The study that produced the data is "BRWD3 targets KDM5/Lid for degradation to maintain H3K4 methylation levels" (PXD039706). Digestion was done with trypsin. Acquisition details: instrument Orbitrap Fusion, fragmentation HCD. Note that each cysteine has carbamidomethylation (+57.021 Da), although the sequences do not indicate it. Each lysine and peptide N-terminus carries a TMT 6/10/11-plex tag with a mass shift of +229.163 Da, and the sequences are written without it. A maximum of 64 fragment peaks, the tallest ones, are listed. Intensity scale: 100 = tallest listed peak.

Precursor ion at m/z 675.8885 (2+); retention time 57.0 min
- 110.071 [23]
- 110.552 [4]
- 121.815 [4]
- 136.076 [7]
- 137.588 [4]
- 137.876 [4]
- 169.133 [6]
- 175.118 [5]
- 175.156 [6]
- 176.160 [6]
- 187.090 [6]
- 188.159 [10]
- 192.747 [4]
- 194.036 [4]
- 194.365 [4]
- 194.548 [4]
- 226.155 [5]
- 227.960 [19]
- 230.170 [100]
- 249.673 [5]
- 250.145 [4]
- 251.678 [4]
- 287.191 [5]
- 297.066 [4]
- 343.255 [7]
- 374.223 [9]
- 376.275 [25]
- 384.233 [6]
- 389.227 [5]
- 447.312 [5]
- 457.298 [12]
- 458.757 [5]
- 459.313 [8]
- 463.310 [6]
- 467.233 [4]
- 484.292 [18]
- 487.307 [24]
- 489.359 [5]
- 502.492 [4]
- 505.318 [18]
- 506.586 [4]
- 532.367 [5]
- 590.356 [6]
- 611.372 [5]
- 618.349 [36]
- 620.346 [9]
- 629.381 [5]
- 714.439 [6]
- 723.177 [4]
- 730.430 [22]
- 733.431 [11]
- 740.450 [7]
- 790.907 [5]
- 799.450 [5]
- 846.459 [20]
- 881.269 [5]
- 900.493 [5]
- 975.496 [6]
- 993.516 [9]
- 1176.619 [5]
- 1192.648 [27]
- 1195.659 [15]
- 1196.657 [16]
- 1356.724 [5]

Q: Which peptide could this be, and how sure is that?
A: GSLMIDEK - 0.99

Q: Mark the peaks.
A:
cleaved tag	230.17
b1	287.19
b2	374.22
y1	376.28
a3	459.31
b3	487.31
y2	505.32
a4	590.36
b4	618.35
y3	620.35
y4	733.43
b6	846.46
b7	975.50